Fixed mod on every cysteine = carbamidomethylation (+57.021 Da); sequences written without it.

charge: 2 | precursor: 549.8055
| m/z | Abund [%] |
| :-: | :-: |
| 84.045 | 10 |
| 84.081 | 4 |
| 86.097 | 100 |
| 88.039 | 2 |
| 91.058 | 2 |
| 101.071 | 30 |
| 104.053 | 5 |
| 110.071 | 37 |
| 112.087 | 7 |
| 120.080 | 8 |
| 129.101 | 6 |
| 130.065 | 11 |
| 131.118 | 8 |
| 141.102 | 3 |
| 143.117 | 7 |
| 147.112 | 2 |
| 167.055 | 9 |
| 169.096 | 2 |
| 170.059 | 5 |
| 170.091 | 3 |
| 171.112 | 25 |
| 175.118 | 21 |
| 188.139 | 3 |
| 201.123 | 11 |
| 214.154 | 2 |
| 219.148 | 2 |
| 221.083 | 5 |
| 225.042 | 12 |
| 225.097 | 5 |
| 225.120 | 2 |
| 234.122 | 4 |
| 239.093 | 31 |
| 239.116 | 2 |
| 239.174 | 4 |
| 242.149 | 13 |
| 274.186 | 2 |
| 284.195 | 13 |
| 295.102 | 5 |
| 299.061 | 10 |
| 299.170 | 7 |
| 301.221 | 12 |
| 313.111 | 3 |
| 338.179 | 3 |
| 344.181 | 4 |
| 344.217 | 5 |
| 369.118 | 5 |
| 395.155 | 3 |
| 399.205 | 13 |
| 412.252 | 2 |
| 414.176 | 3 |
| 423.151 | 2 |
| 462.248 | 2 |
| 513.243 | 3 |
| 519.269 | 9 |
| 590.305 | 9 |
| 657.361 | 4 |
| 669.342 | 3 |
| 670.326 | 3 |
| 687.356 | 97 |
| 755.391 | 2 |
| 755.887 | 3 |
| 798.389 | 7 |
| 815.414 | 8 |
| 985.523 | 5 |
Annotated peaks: y1 +R = 175.118, y2 +V = 274.186, y4 +GM = 462.248, y5 +G = 519.269, y6 +A = 590.305, y7 +P = 687.356, y7^2 = 344.181, y8 +Q = 815.414, y10 +GL = 985.523, b2 +IG = 171.112, b3 +L = 284.195, b4 +Q = 412.252, y7-NH3 = 670.326, y8-NH3 = 798.389, a2 = 143.117, int. PA-CO = 141.102, int. PA = 169.096, int. LQ-CO = 214.154, int. LQ = 242.149, int. GLQ = 299.170, int. PAGGM = 414.176, int. PAGGMV = 513.243, Q-NH3 immonium = 84.045, L/I immonium = 86.097, Q immonium = 101.071, M immonium = 104.053, R-NH3 immonium = 112.087
Proposed peptide: IGLQPAGGMVR
Confidence: near certain
Other possibilities: -
Formula: C47H83N15O13S | Theoretical neutral mass: 1097.6015 Da | Error: -4.6 ppm | Taxon: Nitrospira moscoviensis | Precursor neutral mass: 1097.596 Da

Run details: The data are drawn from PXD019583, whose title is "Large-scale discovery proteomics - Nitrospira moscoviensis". The sample material stems from Nitrospira moscoviensis. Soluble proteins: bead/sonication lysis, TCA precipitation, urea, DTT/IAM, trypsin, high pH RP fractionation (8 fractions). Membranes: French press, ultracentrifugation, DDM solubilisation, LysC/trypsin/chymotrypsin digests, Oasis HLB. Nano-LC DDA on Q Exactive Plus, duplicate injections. Conditions of this sample: run type: fraction series; strain: M-1; genome: NZ_CP011801.1; material: cells; medium: NOB mineral salts medium with nitrite; setting: membrane bioreactor, steady state; extract: soluble protein fraction, high pH reversed-phase fractionated; fraction: high pH fraction 6. Cleaved with trypsin.